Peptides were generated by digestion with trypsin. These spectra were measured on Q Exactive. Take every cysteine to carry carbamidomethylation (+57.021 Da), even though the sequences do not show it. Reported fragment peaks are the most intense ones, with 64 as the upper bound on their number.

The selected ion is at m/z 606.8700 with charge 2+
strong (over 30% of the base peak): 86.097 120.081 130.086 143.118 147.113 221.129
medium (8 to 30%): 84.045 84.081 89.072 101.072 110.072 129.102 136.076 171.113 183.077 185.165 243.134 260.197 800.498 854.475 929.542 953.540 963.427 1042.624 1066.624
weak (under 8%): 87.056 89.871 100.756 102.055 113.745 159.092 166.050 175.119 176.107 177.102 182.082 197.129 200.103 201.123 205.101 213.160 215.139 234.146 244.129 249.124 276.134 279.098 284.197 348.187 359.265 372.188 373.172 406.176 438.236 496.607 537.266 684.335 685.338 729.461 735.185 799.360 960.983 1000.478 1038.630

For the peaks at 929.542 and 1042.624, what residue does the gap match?
The peaks are 113.082 apart, matching leucine or isoleucine (L/I) with residue mass 113.084.

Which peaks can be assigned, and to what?
y1 +K (147.11); y2 +I (260.20); y3 +V (359.27); y6 +VRD (729.46); y7 +A (800.50); y8 +E (929.54); y9 +L (1042.62); b2 +GI (171.11); b3 +L (284.20); b8 (854.48); b9 +V (953.54); b10 +I (1066.62); y1-H2O (129.10); y1-NH3 (130.09); a2 (143.12); a10 (1038.63); int VI-CO (185.17); int VI (213.16); int LE-CO (215.14); int LE (243.13); E-H2O immonium (84.05); K-NH3 immonium (84.08); L/I immonium (86.10); E immonium (102.06)

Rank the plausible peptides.
GILEAVRDVIK (0.99)

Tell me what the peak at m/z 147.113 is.
m/z 147.113 corresponds to y1, i.e. the last residue (K), charge 1+.